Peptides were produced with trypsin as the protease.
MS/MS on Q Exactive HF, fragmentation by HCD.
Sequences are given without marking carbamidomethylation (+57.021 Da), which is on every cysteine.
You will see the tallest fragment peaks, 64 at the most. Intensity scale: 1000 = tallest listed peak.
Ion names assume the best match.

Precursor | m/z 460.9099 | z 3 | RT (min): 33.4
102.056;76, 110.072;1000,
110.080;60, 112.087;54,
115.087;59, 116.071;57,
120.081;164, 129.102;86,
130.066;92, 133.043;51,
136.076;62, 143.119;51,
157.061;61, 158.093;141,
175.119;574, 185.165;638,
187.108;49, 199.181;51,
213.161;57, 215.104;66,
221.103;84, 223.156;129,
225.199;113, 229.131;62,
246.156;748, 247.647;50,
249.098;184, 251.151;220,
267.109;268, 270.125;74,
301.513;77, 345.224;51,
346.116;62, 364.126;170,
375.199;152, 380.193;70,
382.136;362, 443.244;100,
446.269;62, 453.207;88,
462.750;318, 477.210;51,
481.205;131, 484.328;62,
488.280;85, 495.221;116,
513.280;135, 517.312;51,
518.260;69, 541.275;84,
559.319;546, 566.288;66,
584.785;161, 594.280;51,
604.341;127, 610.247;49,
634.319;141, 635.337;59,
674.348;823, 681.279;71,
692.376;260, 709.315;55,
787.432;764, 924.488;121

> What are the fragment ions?
175.119 -> y1, 246.156 -> y2, 375.199 -> y3, 488.280 -> y4, 559.319 -> y5, 674.348 -> y6, 787.432 -> y7, 924.488 -> y8, 462.750 -> y8^2+, 584.785 -> y10^2+, 634.319 -> y11^2+, 213.161 -> b2, 158.093 -> y1-NH3, 229.131 -> y2-NH3, 518.260 -> y9-H2O^2+, 185.165 -> a2, 187.108 -> internal VD-CO, 215.104 -> internal VD, 223.156 -> internal HL-CO, 249.098 -> internal EH-H2O, 251.151 -> internal HL, 267.109 -> internal EH, 364.126 -> internal DEH-H2O, 380.193 -> internal EHL, 382.136 -> internal DEH, 481.205 -> internal VDEH, 495.221 -> internal DEHL, 102.056 -> immonium E, 110.072 -> immonium H, 112.087 -> immonium R-NH3

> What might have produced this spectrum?
IVDEHLDAIEAR (99%)

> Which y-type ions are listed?
y1, y2, y3, y4, y5, y6, y7, y8, y10 and y11.

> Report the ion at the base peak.
That peak, m/z 110.072, is immonium H: the immonium ion of histidine.

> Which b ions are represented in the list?
b2.